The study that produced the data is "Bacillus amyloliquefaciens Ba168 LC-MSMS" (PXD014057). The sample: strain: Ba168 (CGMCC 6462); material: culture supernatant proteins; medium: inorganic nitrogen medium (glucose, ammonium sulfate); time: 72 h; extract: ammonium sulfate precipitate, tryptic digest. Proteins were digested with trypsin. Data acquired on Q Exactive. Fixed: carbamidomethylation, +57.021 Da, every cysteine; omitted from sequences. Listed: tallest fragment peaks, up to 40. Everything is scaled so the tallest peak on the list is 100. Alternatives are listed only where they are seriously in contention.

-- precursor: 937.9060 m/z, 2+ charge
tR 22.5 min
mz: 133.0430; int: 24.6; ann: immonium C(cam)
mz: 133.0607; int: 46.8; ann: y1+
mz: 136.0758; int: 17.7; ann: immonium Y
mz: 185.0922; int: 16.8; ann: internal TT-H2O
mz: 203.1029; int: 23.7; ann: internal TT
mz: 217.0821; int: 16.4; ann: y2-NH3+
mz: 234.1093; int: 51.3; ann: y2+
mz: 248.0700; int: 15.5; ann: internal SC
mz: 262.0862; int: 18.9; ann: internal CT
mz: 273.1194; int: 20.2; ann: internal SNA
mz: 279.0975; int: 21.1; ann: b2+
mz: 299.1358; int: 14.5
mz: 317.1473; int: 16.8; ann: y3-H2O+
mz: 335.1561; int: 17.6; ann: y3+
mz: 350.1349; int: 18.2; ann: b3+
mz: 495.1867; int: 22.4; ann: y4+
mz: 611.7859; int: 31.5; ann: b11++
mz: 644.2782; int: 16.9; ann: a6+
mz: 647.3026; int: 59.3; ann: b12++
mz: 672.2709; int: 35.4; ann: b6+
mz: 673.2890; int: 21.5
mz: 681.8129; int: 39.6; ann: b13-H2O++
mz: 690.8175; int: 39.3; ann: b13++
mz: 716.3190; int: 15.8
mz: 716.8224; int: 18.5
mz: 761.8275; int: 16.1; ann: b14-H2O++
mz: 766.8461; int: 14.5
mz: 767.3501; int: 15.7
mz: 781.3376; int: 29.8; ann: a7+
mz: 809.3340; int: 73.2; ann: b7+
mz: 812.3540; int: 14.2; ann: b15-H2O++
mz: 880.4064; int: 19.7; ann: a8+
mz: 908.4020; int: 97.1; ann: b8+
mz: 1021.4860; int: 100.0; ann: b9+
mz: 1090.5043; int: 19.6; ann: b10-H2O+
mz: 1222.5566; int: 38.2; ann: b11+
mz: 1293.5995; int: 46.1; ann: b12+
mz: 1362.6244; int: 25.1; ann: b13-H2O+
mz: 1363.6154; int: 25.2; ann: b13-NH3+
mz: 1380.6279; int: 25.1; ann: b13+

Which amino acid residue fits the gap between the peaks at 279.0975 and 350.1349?
Taking the difference yields 71.0374, in agreement with alanine (A), residue mass 71.0371.

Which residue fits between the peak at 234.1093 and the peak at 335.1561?
gap=101.0468; residue=threonine (T); residue mass=101.0477

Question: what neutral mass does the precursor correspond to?
Neutral mass: 1873.797 Da; formula: (m/z − 1.00728) × 2.

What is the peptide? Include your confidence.
YDAANHHVISNASCTTN
ID confidence: high